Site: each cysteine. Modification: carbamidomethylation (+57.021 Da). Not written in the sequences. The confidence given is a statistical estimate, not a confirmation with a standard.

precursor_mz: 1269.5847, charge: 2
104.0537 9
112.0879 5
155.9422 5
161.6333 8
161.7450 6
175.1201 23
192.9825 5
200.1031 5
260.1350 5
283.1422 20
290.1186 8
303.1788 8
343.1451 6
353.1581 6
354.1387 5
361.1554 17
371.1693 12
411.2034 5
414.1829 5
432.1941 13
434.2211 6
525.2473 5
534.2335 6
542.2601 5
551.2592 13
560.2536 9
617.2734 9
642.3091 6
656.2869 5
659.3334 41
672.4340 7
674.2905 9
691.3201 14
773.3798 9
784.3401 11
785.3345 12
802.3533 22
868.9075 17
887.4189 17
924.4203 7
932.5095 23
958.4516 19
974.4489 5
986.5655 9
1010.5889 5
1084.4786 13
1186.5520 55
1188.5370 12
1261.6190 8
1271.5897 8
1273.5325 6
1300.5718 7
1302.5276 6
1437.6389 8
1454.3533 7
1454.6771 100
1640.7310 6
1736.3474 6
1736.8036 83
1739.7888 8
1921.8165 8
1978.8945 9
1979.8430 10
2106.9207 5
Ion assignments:
imm M: 104.0537
imm R-NH3: 112.0879
y1: 175.1201
internal AQ: 200.1031
internal GQP: 283.1422
b3: 290.1186
y2: 303.1788
b4-H2O: 343.1451
b4: 361.1554
internal QGGQ: 371.1693
internal QPGQ: 411.2034
b5-H2O: 414.1829
b5: 432.1941
y3: 434.2211
internal PGQPGN: 551.2592
b6: 560.2536
b7: 617.2734
y5-NH3: 642.3091
b8-H2O: 656.2869
y5: 659.3334
b8: 674.2905
y6: 773.3798
b9-H2O: 784.3401
b9-NH3: 785.3345
b9: 802.3533
y16^2: 868.9075
y7: 887.4189
y17-NH3^2: 924.4203
y8: 958.4516
b12: 1084.4786
y10: 1186.5520
y13-NH3: 1437.6389
y13: 1454.6771
y16: 1736.8036
y19: 1978.8945
Rank 1: SAMAAQGGQPGQPGNPMANNPQMQR
Match probability: 0.99
Mods: none; Molecular formula: C101H164N36O35S3; Calculated monoisotopic mass: 2537.1322 Da; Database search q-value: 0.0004; Measured neutral mass: 2537.155 Da; Residues the ladder does not order: S1-M3, P10-Q12, P13-N15, P16-M17, P21-Q22

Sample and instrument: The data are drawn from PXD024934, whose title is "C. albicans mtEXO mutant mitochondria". The sample comes from Candida albicans. Sample details: material: isolated mitochondria; extract: FASP trypsin digest. Proteins were cut into peptides with trypsin. Fragment spectra were generated by HCD and measured on LTQ Orbitrap Elite.